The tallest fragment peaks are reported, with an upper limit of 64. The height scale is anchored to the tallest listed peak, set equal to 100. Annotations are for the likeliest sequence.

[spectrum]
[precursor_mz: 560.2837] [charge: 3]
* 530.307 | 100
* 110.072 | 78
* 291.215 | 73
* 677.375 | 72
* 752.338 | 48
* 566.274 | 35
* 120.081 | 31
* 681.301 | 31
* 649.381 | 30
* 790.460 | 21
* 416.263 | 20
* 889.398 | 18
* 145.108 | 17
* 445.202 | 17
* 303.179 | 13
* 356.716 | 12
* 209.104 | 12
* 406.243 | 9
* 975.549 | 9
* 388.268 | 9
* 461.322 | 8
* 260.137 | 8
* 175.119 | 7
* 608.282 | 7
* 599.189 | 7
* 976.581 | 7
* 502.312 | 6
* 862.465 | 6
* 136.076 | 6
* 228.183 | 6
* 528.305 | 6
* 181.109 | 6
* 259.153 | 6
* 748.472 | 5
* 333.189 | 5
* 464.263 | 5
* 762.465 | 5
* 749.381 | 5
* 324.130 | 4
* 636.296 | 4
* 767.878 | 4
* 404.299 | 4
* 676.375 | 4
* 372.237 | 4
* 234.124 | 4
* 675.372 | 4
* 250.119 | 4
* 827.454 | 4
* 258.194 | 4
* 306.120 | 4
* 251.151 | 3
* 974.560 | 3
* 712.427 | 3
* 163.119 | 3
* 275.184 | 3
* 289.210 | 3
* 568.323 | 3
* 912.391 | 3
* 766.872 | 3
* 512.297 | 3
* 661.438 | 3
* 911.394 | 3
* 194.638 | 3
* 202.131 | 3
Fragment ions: y1 +K[iTRAQ4plex] 291.215, y2 +D 406.243, y3 +C[Carbamidomethyl] 566.274, y4 +D 681.301, y5 +A 752.338, y6 +H 889.398, y6 2+ 445.202, b1 +[iTRAQ4plex]-G 202.131, b2 +T 303.179, b3 +I 416.263, b4 +N 530.307, b5 +F 677.375, b6 +L 790.460, b7 2+ +H 464.263, b4-H2O 512.297, a2 275.184, a3 388.268, a4 502.312, a5 649.381, a6 762.465, internal HA-CO 181.109, internal HA 209.104, internal LH 251.151, internal HAD 324.130, imm(H) 110.072, imm(F) 120.081, cleaved tag 145.108
Plausible peptides:
- [iTRAQ4plex]-GTINFLHADC[Carbamidomethyl]DK[iTRAQ4plex] - near certain
Modifications: an iTRAQ 4-plex tag on the N-terminus, carbamidomethylation on C10 and an iTRAQ 4-plex tag on K12
Chemical formula: C67[13C]6H115N19[15N]2O22S
Monoisotopic mass: 1677.8388 Da
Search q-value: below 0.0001
Protein's organism: Mus musculus

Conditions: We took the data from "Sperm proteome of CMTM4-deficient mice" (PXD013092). organism=Mus musculus. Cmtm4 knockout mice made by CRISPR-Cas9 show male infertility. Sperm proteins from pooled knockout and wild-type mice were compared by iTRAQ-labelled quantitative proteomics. Sample details: material: sperm; itraq mix: Cmtm4 knockout and wild type. Peptides were produced with trypsin as the protease. Source instrument: Q Exactive.